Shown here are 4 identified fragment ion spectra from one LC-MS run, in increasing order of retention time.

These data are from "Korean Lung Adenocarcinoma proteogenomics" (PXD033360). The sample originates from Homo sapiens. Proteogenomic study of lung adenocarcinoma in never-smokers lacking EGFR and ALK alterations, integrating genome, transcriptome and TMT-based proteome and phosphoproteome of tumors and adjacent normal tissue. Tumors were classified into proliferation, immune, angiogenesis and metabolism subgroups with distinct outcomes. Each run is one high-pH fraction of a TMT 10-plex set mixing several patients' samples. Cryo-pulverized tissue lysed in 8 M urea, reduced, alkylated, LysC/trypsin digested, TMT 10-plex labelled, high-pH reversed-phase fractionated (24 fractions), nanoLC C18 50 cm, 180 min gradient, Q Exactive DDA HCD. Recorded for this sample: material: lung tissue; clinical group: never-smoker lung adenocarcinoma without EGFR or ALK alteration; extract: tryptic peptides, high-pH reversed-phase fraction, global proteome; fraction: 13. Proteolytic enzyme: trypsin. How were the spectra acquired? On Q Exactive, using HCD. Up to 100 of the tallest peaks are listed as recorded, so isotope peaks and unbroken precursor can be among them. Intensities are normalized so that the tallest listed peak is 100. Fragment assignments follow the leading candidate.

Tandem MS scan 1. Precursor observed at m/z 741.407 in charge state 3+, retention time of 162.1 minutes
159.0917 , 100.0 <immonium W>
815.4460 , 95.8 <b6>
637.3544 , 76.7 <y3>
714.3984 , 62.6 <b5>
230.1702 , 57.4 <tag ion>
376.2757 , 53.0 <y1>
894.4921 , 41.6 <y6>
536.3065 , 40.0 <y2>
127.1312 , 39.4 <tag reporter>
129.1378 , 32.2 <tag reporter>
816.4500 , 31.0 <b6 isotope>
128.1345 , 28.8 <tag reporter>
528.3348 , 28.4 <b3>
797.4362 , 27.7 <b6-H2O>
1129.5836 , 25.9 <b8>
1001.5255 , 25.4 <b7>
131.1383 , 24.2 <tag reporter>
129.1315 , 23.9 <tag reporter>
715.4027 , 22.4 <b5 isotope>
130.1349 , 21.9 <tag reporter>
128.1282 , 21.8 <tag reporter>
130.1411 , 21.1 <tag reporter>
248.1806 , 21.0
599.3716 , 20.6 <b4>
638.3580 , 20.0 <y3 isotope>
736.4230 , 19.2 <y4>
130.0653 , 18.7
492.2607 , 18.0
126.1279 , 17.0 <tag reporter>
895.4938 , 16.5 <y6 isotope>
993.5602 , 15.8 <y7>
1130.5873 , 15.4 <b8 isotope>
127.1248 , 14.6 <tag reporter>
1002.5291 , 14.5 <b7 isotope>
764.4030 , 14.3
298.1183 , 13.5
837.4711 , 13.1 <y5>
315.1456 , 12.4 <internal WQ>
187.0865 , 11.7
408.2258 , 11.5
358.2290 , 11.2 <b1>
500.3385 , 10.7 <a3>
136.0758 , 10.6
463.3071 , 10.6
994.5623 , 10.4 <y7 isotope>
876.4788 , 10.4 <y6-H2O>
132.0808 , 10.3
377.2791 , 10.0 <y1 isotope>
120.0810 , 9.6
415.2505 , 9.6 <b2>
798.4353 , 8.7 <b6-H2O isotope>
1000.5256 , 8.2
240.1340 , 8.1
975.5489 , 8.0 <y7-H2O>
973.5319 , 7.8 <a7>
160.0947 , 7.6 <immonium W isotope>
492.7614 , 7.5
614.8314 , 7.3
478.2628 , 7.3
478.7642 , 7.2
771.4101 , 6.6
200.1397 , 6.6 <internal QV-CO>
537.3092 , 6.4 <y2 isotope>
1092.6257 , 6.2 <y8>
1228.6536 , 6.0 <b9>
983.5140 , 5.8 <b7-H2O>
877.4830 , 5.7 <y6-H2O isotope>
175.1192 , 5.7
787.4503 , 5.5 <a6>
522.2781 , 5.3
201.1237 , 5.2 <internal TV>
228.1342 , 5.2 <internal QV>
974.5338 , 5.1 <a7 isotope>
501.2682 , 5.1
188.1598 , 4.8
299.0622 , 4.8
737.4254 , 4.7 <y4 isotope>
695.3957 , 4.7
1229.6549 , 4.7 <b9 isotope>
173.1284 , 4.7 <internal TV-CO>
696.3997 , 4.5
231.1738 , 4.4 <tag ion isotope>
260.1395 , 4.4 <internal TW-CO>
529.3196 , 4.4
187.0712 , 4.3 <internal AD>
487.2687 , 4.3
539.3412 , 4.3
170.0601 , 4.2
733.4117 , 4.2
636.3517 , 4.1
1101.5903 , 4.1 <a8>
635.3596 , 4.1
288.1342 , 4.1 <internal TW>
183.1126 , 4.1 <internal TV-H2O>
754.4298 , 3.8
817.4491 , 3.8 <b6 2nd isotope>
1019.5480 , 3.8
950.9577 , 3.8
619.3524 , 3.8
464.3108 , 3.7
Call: [+229.1629]-QGIADTWQVVGTVTC[+57.0215]K[+229.1629] as its M+1 isotope
Est. probability: 0.99
Molecular formula: C92[13C]8H163N23[15N]2O29S
Calculated monoisotopic mass: 2220.1978 Da
Taxon: Homo sapiens
Measured neutral mass: 2221.199 Da (M+1 peak)

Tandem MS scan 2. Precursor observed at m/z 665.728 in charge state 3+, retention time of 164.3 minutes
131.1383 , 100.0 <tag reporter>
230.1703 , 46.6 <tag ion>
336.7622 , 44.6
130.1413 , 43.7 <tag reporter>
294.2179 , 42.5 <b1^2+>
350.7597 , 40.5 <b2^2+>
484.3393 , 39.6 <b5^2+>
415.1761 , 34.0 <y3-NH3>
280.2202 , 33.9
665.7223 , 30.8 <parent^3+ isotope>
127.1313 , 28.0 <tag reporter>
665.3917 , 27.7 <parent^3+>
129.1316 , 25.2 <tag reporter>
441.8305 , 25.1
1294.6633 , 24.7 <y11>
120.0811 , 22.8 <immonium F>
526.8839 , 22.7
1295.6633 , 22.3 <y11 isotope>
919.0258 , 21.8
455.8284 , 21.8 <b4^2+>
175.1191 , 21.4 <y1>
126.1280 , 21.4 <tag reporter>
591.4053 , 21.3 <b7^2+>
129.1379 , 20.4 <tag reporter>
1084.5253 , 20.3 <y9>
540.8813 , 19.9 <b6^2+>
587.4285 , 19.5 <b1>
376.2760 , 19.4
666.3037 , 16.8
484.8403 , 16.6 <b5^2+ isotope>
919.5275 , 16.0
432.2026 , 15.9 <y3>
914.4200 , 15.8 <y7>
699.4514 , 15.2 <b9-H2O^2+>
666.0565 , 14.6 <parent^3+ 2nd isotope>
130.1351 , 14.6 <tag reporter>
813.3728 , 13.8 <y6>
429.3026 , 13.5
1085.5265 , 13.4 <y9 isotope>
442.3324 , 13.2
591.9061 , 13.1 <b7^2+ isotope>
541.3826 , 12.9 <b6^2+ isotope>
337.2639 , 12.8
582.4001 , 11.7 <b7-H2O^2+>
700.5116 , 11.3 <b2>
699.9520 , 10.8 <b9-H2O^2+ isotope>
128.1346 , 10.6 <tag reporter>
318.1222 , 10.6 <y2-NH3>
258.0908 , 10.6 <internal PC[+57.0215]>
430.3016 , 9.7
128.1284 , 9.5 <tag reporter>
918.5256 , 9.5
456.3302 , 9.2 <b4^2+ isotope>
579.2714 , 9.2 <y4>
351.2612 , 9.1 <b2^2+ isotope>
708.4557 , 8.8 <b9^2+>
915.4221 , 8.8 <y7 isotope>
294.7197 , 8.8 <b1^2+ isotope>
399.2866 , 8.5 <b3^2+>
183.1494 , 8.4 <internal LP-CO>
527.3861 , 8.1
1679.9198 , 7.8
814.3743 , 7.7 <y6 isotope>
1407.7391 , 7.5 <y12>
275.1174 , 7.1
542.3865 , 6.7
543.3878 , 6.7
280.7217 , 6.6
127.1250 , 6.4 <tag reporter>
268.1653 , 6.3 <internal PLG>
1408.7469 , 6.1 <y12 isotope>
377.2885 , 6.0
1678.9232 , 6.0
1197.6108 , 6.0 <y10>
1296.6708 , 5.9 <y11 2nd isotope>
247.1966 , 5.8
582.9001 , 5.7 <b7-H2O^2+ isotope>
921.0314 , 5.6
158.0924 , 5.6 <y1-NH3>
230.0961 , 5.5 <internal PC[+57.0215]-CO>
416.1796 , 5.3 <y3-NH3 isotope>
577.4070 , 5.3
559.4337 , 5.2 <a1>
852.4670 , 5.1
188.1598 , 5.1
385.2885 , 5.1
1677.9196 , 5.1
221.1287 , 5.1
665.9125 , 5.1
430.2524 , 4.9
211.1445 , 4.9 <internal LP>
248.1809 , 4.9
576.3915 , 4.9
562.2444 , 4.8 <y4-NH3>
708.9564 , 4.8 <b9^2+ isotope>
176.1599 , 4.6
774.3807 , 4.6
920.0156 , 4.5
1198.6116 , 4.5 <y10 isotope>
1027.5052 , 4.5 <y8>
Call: [+229.1629]-K[+229.1629]LPLGLTFSFPC[+57.0215]R as its M+1 isotope
Est. probability: 0.99
Molecular formula: C88[13C]8H154N20[15N]2O21S
Calculated monoisotopic mass: 1993.1589 Da
Taxon: Homo sapiens
Measured neutral mass: 1994.162 Da (M+1 peak)

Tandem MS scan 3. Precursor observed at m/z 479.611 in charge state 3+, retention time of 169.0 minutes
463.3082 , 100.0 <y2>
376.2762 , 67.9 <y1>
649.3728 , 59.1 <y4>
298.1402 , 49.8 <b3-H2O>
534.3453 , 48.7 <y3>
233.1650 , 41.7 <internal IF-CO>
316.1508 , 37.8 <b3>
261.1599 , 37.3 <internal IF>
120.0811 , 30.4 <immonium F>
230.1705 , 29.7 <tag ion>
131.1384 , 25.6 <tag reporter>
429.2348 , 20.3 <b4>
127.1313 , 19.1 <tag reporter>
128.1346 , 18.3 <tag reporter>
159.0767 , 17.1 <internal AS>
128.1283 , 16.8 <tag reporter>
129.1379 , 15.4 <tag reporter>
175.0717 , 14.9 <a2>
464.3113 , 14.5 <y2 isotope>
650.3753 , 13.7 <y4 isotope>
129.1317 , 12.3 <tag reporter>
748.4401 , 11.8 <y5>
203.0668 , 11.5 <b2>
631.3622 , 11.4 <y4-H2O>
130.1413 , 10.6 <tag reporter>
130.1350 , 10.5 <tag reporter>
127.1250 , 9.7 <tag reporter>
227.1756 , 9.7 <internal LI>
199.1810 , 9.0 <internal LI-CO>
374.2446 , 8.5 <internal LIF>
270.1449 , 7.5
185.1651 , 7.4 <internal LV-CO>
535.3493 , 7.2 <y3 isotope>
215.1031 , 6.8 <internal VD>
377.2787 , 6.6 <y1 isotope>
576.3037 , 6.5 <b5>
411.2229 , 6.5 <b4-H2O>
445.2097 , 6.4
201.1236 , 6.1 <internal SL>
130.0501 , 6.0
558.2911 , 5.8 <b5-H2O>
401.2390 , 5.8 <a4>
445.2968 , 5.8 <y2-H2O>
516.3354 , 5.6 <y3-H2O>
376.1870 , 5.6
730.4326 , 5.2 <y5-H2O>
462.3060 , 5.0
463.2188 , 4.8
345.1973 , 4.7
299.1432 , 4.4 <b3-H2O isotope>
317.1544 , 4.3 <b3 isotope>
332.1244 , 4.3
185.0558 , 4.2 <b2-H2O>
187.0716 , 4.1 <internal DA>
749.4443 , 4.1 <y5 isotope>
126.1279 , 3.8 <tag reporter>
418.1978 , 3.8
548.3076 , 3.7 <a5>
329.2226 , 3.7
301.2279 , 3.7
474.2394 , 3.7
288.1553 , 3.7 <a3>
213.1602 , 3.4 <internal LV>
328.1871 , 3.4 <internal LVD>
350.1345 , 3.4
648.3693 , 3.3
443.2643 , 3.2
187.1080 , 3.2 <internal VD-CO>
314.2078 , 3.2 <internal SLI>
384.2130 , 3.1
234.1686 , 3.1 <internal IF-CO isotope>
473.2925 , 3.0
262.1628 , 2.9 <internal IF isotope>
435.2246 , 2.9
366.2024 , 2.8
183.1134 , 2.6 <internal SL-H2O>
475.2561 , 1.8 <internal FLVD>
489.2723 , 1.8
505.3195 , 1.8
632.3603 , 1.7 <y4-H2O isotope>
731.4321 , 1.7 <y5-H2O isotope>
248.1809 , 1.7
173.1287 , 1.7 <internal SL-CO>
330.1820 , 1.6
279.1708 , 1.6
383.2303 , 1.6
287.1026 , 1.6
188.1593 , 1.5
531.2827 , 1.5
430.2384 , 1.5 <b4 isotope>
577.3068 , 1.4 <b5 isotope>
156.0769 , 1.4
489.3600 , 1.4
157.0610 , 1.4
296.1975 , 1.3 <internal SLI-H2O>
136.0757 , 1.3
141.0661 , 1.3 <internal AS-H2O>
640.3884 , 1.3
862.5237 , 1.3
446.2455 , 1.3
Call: DSLIFLVDASK[+229.1629]
Est. probability: 0.99
Molecular formula: C63[13C]4H110N13[15N]O20
Calculated monoisotopic mass: 1435.8125 Da
Taxon: Homo sapiens
Measured neutral mass: 1435.811 Da

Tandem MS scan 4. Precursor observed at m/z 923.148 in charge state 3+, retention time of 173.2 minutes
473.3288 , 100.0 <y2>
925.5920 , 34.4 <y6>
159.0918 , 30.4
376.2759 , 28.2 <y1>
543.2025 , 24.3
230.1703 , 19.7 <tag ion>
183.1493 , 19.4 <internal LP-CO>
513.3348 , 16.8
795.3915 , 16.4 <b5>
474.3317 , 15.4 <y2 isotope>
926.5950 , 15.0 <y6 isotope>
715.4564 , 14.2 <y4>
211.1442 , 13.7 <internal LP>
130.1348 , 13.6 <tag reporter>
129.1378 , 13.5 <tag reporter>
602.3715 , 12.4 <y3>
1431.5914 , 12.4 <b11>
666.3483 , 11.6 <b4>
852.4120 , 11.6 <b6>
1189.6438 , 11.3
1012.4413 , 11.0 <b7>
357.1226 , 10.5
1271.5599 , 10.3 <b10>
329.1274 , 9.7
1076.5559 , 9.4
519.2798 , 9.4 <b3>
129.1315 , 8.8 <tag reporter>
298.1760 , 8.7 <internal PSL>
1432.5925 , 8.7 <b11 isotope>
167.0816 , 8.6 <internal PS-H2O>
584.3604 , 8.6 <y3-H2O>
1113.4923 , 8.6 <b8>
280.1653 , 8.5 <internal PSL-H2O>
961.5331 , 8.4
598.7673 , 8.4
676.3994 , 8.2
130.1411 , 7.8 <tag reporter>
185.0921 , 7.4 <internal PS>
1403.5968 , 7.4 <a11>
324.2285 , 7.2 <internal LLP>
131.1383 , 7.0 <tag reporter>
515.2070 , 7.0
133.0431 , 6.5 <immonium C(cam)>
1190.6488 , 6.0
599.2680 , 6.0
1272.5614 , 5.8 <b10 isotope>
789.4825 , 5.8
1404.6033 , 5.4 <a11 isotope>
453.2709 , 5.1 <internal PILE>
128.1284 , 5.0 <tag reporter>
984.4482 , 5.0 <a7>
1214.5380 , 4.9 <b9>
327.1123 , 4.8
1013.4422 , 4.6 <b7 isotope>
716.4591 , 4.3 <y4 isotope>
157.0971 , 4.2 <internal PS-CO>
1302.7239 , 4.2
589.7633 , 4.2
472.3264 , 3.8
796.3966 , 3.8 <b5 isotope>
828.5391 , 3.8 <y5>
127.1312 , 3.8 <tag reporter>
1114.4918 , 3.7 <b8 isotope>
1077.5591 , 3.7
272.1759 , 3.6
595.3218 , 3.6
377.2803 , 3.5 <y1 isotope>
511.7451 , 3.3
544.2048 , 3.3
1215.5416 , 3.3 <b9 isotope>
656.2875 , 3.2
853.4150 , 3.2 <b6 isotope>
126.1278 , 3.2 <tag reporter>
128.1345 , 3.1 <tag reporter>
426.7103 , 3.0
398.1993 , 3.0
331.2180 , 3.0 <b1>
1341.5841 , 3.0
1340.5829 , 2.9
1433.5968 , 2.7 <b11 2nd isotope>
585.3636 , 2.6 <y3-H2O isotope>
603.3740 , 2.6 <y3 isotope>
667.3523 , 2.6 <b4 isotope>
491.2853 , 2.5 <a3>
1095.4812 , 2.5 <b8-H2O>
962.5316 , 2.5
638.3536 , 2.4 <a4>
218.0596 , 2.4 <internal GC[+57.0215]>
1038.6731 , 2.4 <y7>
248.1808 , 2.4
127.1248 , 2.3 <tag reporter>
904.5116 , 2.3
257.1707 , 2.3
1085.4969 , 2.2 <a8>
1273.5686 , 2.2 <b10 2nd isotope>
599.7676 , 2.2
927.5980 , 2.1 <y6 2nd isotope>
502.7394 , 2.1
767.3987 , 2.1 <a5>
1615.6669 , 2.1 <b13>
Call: [+229.1629]-TGMFEGC[+57.0215]TTGC[+57.0215]PSLLPILEPK[+229.1629] as its M+1 isotope
Est. probability: 0.99
Molecular formula: C116[13C]8H202N26[15N]2O36S3
Calculated monoisotopic mass: 2765.4208 Da
Taxon: Homo sapiens
Measured neutral mass: 2766.422 Da (M+1 peak)